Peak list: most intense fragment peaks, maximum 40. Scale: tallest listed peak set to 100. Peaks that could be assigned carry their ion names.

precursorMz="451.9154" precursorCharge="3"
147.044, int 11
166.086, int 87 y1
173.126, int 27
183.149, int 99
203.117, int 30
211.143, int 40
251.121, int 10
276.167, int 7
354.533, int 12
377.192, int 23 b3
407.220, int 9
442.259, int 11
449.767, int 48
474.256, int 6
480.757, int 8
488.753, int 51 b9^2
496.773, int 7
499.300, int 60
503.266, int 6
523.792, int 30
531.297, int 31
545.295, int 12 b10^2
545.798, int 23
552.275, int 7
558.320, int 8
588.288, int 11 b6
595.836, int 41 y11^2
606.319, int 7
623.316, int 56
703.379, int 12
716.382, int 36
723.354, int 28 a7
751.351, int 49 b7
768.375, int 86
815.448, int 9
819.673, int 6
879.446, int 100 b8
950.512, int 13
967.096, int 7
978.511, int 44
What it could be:
#1 YGRPGGYKPIVF - 0.99
Modifications: none
Calculated mass: 1352.7241 Da
Precursor mass error: +0.2 ppm
Explained intensity: 35%
Bonds covered: 8 of 11
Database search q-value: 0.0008
Source protein: alpha,alpha-trehalose-phosphate synthase (UDP-forming) (AT9943_LOCUS7066, A0A7G2EA07)
Observed mass: 1352.724 Da
Peptide ends: one end was not made by the enzyme

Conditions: Organism(s): Arabidopsis thaliana. For digestion, trypsin was used.